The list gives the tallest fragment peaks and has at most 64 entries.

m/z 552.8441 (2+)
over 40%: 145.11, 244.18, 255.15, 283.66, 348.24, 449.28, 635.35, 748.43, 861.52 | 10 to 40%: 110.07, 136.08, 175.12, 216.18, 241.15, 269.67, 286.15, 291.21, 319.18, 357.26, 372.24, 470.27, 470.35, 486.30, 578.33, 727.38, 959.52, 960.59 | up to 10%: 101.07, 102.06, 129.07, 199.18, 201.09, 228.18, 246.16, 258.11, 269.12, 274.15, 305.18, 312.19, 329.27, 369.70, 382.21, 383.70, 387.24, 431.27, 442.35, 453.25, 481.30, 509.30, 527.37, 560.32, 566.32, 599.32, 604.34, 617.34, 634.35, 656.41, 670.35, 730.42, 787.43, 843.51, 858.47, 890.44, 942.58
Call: [iTRAQ4plex]-VLLGETGK[iTRAQ4plex] (prob. 99%)
Modifications: an iTRAQ 4-plex tag on the N-terminus and an iTRAQ 4-plex tag on K8 | Chemical formula: C44[13C]6H89N11[15N]2O14 | Monoisotopic mass: 1103.6794 Da | Error: -5.2 ppm | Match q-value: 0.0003 | Protein: Small ribosomal subunit protein uS17 (Rps11, P62281) | Measured neutral mass: 1103.674 Da
Explained peaks: imm(E) at 102.06, intact tag at 145.11, a1 at 216.18, b1 at 244.18, y1 at 291.21, a2 at 329.27, y2 at 348.24, b2 at 357.26, y3-H2O at 431.27, a3 at 442.35, y3 at 449.28, b3 at 470.35, b4 at 527.37, y4-H2O at 560.32, y4 at 578.33, y5-H2O at 617.34, y5 at 635.35, b5 at 656.41, y6-H2O at 730.42, y6 at 748.43, y7-H2O at 843.51, y7 at 861.52

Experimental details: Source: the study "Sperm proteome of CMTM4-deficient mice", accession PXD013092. The sample originates from Mus musculus. Sample conditions: material: sperm; itraq mix: Cmtm4 knockout and wild type. The proteins were cleaved with trypsin. The instrument used was Q Exactive.